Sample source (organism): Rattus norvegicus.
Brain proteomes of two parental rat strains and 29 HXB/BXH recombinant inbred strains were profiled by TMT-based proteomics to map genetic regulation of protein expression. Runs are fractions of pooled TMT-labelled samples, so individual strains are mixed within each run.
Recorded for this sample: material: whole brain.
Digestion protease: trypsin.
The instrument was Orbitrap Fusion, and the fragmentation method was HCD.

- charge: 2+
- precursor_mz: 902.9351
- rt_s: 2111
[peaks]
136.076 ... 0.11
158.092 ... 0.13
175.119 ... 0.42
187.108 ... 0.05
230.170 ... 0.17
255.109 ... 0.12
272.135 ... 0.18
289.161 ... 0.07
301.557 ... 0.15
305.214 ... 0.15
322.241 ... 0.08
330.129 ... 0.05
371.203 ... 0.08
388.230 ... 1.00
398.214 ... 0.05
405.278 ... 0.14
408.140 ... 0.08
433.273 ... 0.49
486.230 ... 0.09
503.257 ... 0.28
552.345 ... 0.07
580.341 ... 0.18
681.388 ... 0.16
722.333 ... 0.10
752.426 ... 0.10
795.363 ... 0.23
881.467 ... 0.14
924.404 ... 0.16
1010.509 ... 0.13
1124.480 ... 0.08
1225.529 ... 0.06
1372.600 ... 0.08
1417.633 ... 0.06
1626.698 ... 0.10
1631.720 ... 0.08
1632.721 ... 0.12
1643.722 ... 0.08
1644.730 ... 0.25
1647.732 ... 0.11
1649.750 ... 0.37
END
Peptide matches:
#1 (tmtpro)-QFTAEEYEDVNR: 0.99
Mods: a TMTpro tag on the N-terminus
Molecular formula: C72[13C]7H118N18[15N]2O28
Theoretical neutral mass: 1803.8600 Da
Precursor error: -2.4 ppm
Cleavages seen: 10 of 11
Precursor neutral mass: 1803.856 Da
Ions assigned: {"136.076": "Y immonium", "158.092": "y1-NH3", "175.119": "y1", "272.135": "y2-NH3", "289.161": "y2", "305.214": "whole tag", "330.129": "internal AEE", "371.203": "y3-NH3", "388.230": "y3", "405.278": "a1", "408.140": "internal YED", "433.273": "b1", "486.230": "y4-NH3", "503.257": "y4", "552.345": "a2", "580.341": "b2", "681.388": "b3", "752.426": "b4", "795.363": "y6", "881.467": "b5", "924.404": "y7", "1010.509": "b6", "1124.480": "y9", "1225.529": "y10", "1372.600": "y11", "1417.633": "b9"}